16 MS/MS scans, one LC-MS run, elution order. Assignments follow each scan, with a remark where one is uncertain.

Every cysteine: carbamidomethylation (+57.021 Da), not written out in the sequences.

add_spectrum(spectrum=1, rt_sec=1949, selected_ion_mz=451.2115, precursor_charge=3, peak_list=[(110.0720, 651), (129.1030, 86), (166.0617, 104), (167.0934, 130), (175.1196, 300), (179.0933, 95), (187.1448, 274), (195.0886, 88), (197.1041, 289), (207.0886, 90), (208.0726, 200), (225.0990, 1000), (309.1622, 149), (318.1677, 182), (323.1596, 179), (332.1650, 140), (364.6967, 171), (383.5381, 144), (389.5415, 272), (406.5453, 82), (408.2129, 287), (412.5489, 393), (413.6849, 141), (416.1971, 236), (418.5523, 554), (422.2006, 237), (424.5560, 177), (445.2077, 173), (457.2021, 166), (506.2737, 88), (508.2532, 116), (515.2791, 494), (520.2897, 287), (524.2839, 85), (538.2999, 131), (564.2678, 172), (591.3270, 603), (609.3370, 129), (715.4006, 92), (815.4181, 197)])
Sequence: SHTLSHAS[Phospho]YLR (fairly high, 85%) / SHTLS[Phospho]HASYLR (very low, 15%)
Modified residues: phosphorylation on S8 | Precursor error: +3.3 ppm | Explained intensity: 67% | Stretches of unproven order: T3-L4, A7-L10
Interpreted peaks for the leading candidate:
immonium H: 110.0720
y1: 175.1196
a2: 197.1041
b2-H2O: 207.0886
b2: 225.0990
b6-H2O^2: 323.1596
b6^2: 332.1650
y6-H3PO4^2: 364.6967
y7-H3PO4^2: 408.2129
y6^2: 413.6849
p-H3PO4^3: 418.5523
y10^3: 422.2006
p-H2O^3: 445.2077
y7^2: 457.2021
b5-H2O: 508.2532
y9-H3PO4^2: 515.2791
y4-H3PO4: 520.2897
y9^2: 564.2678
y5-H3PO4: 591.3270
y7-H3PO4: 815.4181

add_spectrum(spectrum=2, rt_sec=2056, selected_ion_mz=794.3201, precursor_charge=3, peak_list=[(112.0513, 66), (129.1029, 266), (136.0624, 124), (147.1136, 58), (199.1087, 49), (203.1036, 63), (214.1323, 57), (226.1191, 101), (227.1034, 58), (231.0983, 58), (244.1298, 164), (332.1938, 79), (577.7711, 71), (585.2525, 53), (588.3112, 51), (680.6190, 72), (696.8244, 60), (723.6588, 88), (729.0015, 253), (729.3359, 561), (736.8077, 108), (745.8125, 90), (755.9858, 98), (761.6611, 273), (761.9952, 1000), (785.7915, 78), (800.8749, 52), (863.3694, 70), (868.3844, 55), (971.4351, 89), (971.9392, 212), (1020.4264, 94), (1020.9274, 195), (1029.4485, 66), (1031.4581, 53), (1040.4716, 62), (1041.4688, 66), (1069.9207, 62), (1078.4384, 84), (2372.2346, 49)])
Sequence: KDPEDTAS[Phospho]KAES[Phospho]VCDGQAGQK (low, 55%) / KDPEDT[Phospho]ASKAES[Phospho]VCDGQAGQK (very low, 30%)
Interpreted peaks for the leading candidate:
y1-H2O: 129.1029
y1: 147.1136
b2-H2O: 226.1191
b2-NH3: 227.1034
b2: 244.1298
y3: 332.1938
b11-H3PO4^2: 577.7711
b5: 585.2525
y6: 588.3112
p-H3PO4^3: 761.6611
y8: 863.3694
y19-H3PO4^2: 1020.4264
y19-H3PO4^2 13C: 1020.9274
y10-H3PO4: 1031.4581

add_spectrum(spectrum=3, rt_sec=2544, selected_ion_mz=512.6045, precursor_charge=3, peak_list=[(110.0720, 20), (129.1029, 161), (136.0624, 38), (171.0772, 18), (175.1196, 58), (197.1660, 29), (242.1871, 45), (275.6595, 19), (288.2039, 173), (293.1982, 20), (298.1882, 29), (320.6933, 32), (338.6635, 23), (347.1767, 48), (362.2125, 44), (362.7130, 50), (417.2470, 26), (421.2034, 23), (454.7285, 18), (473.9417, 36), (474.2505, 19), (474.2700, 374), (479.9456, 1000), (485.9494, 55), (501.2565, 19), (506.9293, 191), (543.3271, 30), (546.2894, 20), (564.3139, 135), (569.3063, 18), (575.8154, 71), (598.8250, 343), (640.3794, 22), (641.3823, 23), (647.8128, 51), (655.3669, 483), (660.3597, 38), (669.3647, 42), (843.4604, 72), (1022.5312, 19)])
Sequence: KLS[Phospho]QRPTVEELR (high, 99%)
Modified residues: phosphorylation on S3 | Precursor error: +3.1 ppm | Explained intensity: 70% | Stretches of unproven order: K1-L2, Q4-R5, P6-V8
Interpreted peaks:
y1: 175.1196
b2: 242.1871
y2: 288.2039
b5-H3PO4^2: 298.1882
b5-NH3^2: 338.6635
b5^2: 347.1767
y3: 417.2470
p-H3PO4^3: 479.9456
p-NH3^3: 506.9293
y4: 546.2894
y9^2: 564.3139
b10-H3PO4^2: 575.8154
y10-H3PO4^2: 598.8250
y10^2: 647.8128
y11-H3PO4^2: 655.3669
y7: 843.4604

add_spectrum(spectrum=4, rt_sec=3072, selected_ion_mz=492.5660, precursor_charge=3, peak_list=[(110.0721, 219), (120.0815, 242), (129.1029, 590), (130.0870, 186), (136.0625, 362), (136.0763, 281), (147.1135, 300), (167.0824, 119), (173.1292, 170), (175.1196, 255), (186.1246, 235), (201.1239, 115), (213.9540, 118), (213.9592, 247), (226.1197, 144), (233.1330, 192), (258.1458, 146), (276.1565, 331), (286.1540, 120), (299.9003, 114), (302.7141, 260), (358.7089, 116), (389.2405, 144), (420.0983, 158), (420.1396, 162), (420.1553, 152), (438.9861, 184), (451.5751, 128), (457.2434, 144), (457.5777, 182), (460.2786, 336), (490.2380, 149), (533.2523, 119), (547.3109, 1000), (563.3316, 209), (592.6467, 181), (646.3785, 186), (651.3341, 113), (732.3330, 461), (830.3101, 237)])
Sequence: GKFNT[Phospho]SDVSAIEK (low, 55%) / GKFNTS[Phospho]DVSAIEK (low, 45%)
Interpreted peaks for the leading candidate:
immonium F: 120.0815
y1-H2O: 129.1029
y1-NH3: 130.0870
y1: 147.1135
b2: 186.1246
y2-H2O: 258.1458
y2: 276.1565
y3: 389.2405
y4: 460.2786
y5: 547.3109
y6: 646.3785
b7-H3PO4: 732.3330
b7: 830.3101

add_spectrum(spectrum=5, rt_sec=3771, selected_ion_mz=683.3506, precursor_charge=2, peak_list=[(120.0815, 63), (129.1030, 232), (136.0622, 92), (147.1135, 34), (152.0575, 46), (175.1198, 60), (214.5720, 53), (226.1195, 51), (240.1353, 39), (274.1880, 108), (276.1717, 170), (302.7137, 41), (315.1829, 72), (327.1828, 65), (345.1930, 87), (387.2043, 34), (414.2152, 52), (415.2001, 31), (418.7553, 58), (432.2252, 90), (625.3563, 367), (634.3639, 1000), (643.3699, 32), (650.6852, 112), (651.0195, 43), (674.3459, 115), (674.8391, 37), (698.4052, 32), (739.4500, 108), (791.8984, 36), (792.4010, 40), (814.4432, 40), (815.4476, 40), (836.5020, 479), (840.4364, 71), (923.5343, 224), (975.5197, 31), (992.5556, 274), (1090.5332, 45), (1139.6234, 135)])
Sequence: KFS[Phospho]SPPPLAVSR (fairly high, 90%) / KFSS[Phospho]PPPLAVSR (very low, 5%)
Modified residues: phosphorylation on S3 | Precursor error: +0.9 ppm | Explained intensity: 62% | Stretches of unproven order: K1-F2, P6-S11
Interpreted peaks for the leading candidate:
immonium F: 120.0815
y1: 175.1198
b2: 276.1717
b3-H3PO4: 345.1930
y8^2: 418.7553
b4-H3PO4: 432.2252
p-H3PO4^2: 634.3639
p-H2O^2: 674.3459
p-NH3^2: 674.8391
y7: 739.4500
y8: 836.5020
y9: 923.5343
y10-H3PO4: 992.5556
y10: 1090.5332
y11-H3PO4: 1139.6234

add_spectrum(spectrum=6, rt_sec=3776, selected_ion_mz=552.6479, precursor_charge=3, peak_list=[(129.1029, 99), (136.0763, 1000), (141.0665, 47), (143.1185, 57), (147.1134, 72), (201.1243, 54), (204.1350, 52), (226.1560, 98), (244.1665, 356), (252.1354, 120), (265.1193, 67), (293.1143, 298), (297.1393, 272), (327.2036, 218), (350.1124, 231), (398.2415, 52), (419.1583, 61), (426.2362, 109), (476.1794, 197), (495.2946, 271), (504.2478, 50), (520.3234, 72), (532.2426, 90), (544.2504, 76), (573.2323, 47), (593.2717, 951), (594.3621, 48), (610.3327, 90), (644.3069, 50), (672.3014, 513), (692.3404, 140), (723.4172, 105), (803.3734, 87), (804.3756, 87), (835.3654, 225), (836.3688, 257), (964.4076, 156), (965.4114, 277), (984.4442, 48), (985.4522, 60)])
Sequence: VAIIRTPPKSPAT[Phospho]PK (fairly high, 90%)
Modified residues: phosphorylation on T13 | Precursor error: +2.9 ppm | Explained intensity: 37% | Stretches of unproven order: V1-S10, P11-T13
Interpreted peaks:
y1-H2O: 129.1029
a2: 143.1185
y1: 147.1134
y2-H2O: 226.1560
y2: 244.1665
y5^2: 297.1393
y3-H3PO4: 327.2036
internal-PAT[Phospho]: 350.1124
y4-H3PO4: 398.2415
y5-H3PO4: 495.2946
y5: 593.2717

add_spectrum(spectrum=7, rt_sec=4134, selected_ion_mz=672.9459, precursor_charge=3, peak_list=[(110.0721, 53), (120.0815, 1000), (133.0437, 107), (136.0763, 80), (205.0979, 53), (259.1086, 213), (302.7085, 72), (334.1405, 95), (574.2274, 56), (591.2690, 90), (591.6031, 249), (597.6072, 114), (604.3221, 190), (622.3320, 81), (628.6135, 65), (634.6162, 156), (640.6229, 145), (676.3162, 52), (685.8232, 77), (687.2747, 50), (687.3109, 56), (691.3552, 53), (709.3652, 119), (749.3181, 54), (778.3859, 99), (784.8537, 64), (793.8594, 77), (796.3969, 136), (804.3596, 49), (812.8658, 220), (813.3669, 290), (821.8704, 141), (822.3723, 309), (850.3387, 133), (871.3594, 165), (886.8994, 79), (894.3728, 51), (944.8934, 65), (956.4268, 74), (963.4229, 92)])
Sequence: [Acetyl]-SFGSEHYLCSSSS[Phospho]YRK (low, 50%) / [Acetyl]-SFGSEHYLCSSS[Phospho]SYRK (low, 40%)
Interpreted peaks for the leading candidate:
immonium H: 110.0721
immonium F: 120.0815
immonium C(cam): 133.0437
immonium Y: 136.0763
internal-FG: 205.0979
b2-H2O: 259.1086
b3: 334.1405
y5-H3PO4: 622.3320
b6: 687.2747
y6-H3PO4: 709.3652
y7-H3PO4: 796.3969
y14-H3PO4^2: 821.8704
b7: 850.3387
y7: 894.3728
y8-H3PO4: 956.4268
b8: 963.4229

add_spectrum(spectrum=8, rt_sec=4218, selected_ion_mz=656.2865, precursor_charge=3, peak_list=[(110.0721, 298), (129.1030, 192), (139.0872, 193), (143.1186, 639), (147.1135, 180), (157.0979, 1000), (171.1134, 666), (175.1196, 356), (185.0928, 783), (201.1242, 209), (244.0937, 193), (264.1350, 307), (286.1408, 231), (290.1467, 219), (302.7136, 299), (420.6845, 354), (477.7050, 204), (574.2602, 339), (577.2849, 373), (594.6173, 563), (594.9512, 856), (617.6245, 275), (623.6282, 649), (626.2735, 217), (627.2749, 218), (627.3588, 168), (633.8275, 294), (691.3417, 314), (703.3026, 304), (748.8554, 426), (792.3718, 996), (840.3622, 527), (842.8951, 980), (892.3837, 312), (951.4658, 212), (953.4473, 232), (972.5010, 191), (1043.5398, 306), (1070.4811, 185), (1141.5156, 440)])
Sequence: SPTSDDISLLHESQS[Phospho]DR (low, 50%) / SPTSDDISLLHES[Phospho]QSDR (low, 45%)
Interpreted peaks for the leading candidate:
immonium H: 110.0721
a2: 157.0979
y1: 175.1196
b2: 185.0928
internal-IS: 201.1242
b3: 286.1408
y2: 290.1467
y7-H3PO4^2: 420.6845
y5-H3PO4: 574.2602
y10-H3PO4^2: 577.2849
p-H3PO4^3: 623.6282
y10^2: 626.2735
y16^3: 627.2749
y11-H3PO4^2: 633.8275
y12-H3PO4^2: 691.3417
y6-H3PO4: 703.3026
y13-H3PO4^2: 748.8554
y14-H3PO4^2: 792.3718
y7-H3PO4: 840.3622
y15-H3PO4^2: 842.8951
y8-H3PO4: 953.4473

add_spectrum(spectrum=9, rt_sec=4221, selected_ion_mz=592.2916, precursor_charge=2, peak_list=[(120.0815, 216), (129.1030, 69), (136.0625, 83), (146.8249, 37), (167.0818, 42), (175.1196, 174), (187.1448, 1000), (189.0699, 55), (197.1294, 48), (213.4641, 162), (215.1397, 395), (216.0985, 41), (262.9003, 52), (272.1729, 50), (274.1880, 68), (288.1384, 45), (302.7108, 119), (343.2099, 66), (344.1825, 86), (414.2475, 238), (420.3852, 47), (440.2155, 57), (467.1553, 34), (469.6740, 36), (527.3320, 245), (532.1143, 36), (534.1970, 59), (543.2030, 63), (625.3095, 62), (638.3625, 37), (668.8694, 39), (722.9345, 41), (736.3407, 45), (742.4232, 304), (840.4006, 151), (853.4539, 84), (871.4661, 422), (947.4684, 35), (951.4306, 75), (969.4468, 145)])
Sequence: TLESQLAS[Phospho]VR (high, 99%)
Modified residues: phosphorylation on S8 | Precursor error: +3.4 ppm | Explained intensity: 70% | Stretches of unproven order: T1-L2, S4-Q5, L6-S8
Interpreted peaks:
y1: 175.1196
a2: 187.1448
b2-H2O: 197.1294
b2: 215.1397
internal-SQ: 216.0985
y2: 274.1880
y3-H3PO4: 343.2099
b3: 344.1825
y4-H3PO4: 414.2475
y5-H3PO4: 527.3320
y5: 625.3095
y6-NH3: 736.3407
y7-H3PO4: 742.4232
y7: 840.4006
y8-H3PO4: 871.4661
y8-H2O: 951.4306
y8: 969.4468

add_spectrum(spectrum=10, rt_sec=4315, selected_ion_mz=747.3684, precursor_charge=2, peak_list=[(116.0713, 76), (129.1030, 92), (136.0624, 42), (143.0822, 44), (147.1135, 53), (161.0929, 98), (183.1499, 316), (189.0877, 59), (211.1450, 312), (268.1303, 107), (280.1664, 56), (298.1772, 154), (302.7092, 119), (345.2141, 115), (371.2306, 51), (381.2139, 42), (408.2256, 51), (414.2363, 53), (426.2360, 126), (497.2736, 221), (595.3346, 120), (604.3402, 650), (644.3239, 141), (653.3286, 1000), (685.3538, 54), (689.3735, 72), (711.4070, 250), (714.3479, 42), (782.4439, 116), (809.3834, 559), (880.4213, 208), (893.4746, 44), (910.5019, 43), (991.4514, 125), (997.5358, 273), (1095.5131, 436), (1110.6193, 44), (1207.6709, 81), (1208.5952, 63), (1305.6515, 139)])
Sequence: STPLSQAPSLS[Phospho]PTK (fairly high, 95%)
Modified residues: phosphorylation on S11 | Precursor error: +3.2 ppm | Explained intensity: 90% | Stretches of unproven order: S1-T2, S5-Q6, P8-S11, P12-T13
Interpreted peaks:
y1-H2O: 129.1030
y1: 147.1135
a2: 161.0929
internal-PL-CO: 183.1499
b2: 189.0877
internal-PL: 211.1450
b3-H2O: 268.1303
internal-PLS-H2O: 280.1664
internal-PLS: 298.1772
y3: 345.2141
b4-H2O: 381.2139
y4-H3PO4: 414.2363
internal-PLSQ: 426.2360
internal-PLSQA: 497.2736
y12-H3PO4^2: 604.3402
y12-H2O^2: 644.3239
y12^2: 653.3286
b7: 685.3538
y7-H3PO4: 711.4070
y8-H3PO4: 782.4439
y7: 809.3834
y8: 880.4213
y9-H3PO4: 910.5019
y9-NH3: 991.4514
y10-H3PO4: 997.5358
y10: 1095.5131
y11-H3PO4: 1110.6193
y12-H3PO4: 1207.6709
y11: 1208.5952
y12: 1305.6515

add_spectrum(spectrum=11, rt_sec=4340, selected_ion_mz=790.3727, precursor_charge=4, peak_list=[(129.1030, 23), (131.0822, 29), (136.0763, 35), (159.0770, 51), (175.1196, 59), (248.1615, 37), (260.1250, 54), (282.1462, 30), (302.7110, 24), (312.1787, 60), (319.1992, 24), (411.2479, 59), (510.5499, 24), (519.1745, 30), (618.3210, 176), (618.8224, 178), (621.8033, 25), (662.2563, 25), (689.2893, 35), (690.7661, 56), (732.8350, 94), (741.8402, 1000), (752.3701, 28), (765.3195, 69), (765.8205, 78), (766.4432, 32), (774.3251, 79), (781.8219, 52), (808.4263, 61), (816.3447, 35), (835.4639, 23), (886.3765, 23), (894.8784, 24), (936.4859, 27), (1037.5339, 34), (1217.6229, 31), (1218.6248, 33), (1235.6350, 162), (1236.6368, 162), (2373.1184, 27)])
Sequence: SATPATDGRAT[Phospho]PATEESTVPTTQSSAMLATK (low, 50%) / SATPATDGRATPATEES[Phospho]TVPTTQSSAMLATK (very low, 20%) / SATPAT[Phospho]DGRATPATEESTVPTTQSSAMLATK (very low, 5%) / SATPATDGRATPAT[Phospho]EESTVPTTQSSAMLATK (very low, 5%)
Interpreted peaks for the leading candidate:
y1-H2O: 129.1030
a2: 131.0822
b2: 159.0770
y2: 248.1615
b3: 260.1250
y3: 319.1992
y12^2: 618.3210
y12^2 13C: 618.8224
y8: 808.4263
y9: 936.4859
y10: 1037.5339
y12-H2O: 1217.6229
y12-H2O 13C: 1218.6248
y12: 1235.6350
y12 13C: 1236.6368

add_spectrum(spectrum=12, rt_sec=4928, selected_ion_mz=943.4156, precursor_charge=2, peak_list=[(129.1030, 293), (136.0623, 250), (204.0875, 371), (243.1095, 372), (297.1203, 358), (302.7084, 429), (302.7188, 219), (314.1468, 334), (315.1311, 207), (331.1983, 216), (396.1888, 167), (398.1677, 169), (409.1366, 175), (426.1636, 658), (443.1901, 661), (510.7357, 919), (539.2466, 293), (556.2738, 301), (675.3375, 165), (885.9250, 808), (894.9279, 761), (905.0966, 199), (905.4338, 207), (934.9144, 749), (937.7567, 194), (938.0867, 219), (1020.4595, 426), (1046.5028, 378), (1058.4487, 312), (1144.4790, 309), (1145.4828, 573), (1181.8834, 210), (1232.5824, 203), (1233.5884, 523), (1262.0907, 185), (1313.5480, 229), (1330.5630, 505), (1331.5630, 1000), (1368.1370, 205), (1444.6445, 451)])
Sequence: QNAEIWSSTEET[Phospho]VSPK (very low, 35%) / QNAEIWSS[Phospho]TEETVSPK (very low, 20%) / QNAEIWSST[Phospho]EETVSPK (very low, 15%) / QNAEIWS[Phospho]STEETVSPK (very low, 10%)
Interpreted peaks for the leading candidate:
y1-H2O: 129.1030
b2: 243.1095
b3-NH3: 297.1203
b3: 314.1468
internal-NAE: 315.1311
y3: 331.1983
b4-NH3: 426.1636
b4: 443.1901
b5-NH3: 539.2466
b5: 556.2738
y10-H3PO4: 1046.5028
y10: 1144.4790
y11-H3PO4: 1232.5824
y11: 1330.5630

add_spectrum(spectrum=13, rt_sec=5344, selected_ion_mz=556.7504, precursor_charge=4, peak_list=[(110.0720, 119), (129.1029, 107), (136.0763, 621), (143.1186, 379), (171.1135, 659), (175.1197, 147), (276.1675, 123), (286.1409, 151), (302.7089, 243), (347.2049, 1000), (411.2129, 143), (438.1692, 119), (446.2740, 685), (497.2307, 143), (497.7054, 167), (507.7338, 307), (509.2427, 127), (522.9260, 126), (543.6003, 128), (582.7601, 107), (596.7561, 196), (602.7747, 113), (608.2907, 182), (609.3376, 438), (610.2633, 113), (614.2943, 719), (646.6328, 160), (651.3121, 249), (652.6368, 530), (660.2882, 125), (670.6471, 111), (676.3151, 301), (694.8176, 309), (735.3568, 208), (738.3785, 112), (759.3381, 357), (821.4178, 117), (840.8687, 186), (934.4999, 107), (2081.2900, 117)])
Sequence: VADPDHDHTGFLT[Phospho]EYVATR (high, 99%)
Modified residues: phosphorylation on T13 | Precursor error: +4.1 ppm | Explained intensity: 59% | Stretches of unproven order: V1-A2, P4-F11, L12-T13
Interpreted peaks:
immonium H: 110.0720
immonium Y: 136.0763
a2: 143.1186
b2: 171.1135
y1: 175.1197
y2: 276.1675
b3: 286.1409
y3: 347.2049
y7-H3PO4^2: 411.2129
y4: 446.2740
y8-H2O^2: 507.7338
b11^2: 596.7561
y5: 609.3376
b13-H3PO4^2: 694.8176
y6: 738.3785
b14-H3PO4^2: 759.3381
y7-H3PO4: 821.4178
b15-H3PO4^2: 840.8687
y8-H3PO4: 934.4999

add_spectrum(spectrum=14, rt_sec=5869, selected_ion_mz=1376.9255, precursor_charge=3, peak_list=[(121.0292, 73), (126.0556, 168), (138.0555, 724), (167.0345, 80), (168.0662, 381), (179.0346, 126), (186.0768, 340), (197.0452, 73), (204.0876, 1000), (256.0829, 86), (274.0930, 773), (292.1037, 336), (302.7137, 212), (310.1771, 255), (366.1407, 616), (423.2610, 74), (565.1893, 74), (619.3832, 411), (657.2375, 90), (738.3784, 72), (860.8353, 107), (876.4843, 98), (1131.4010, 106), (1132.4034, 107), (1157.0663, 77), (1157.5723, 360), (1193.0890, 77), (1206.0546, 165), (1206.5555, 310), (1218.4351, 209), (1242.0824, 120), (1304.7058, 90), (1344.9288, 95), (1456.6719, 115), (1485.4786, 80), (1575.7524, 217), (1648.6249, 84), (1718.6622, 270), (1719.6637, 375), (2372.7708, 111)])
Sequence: ICDGHGCEAMSPSSSAAPVSSGLQS[Phospho]PTGDDVDEQPVIYK (low, 55%)
Interpreted peaks:
y2: 310.1771
y3: 423.2610
y5: 619.3832
y7: 876.4843
b10: 1131.4010
b10 13C: 1132.4034
y22-H3PO4^2: 1157.0663
y22^2: 1206.0546
y22^2 13C: 1206.5555
b11: 1218.4351
y14: 1575.7524
b17: 1718.6622
b17 13C: 1719.6637

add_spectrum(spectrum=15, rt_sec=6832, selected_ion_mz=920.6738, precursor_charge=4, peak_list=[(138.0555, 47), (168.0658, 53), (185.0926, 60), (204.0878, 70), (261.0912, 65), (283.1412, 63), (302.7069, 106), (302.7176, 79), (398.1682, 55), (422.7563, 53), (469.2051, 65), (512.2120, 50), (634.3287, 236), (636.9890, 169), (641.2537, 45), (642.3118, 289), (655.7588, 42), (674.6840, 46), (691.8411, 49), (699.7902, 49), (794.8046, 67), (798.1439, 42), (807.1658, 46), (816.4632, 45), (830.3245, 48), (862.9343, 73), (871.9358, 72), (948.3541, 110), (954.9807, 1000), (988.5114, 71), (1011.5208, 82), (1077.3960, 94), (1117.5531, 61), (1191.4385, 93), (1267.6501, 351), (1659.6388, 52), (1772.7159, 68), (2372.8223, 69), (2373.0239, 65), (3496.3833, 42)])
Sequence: MEPPS[Phospho]PTQEGGPGQNALPSTQLDPGGALMAHESGLK (medium, 80%) / MEPPSPT[Phospho]QEGGPGQNALPSTQLDPGGALMAHESGLK (very low, 5%)
Interpreted peaks for the leading candidate:
internal-PS: 185.0926
b2: 261.0912
internal-PGQ: 283.1412
y13^2: 634.3287
y19^3: 636.9890
internal-PSTQLD: 642.3118
y20^3: 674.6840
y14^2: 691.8411
y17^2: 862.9343
b8: 948.3541
y19^2: 954.9807
y20^2: 1011.5208
b9: 1077.3960
b11: 1191.4385
y13: 1267.6501

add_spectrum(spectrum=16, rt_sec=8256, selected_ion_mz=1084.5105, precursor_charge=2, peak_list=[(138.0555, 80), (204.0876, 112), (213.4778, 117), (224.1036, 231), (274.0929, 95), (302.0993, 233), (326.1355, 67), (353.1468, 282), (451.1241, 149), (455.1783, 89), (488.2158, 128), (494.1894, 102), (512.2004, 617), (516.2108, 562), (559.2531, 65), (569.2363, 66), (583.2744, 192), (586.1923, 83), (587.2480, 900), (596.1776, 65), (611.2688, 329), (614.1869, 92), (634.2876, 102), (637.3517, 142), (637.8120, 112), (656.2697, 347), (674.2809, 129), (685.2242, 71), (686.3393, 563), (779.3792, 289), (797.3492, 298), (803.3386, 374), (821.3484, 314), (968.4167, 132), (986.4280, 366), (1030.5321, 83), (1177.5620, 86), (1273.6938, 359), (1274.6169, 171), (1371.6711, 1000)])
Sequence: [Gln->pyro-Glu]-QVDEGVWPPPNNLLSQS[Phospho]PK (medium, 70%) / [Gln->pyro-Glu]-QVDEGVWPPPNNLLS[Phospho]QSPK (very low, 20%)
Interpreted peaks for the leading candidate:
internal-DEG: 302.0993
b3: 326.1355
b4: 455.1783
b5-H2O: 494.1894
b5: 512.2004
a6: 583.2744
b6: 611.2688
y12-H3PO4^2: 637.3517
y11^2: 637.8120
y12^2: 686.3393
y13^2: 779.3792
b7: 797.3492
y10: 1177.5620
y12-H3PO4: 1273.6938
y11: 1274.6169
y12: 1371.6711

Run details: The sample analysed here came from Homo sapiens. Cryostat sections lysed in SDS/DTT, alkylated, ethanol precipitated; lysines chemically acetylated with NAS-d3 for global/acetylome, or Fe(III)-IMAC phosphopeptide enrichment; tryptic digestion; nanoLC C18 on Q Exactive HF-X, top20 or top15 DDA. Sample conditions: material: brain tissue, perirhinal cortex; clinical group: Alzheimer's disease (Braak stage III-IV); extract: Fe(III)-IMAC phosphopeptide enrichment. Peptides were produced with trypsin as the protease. The fragments were produced by HCD.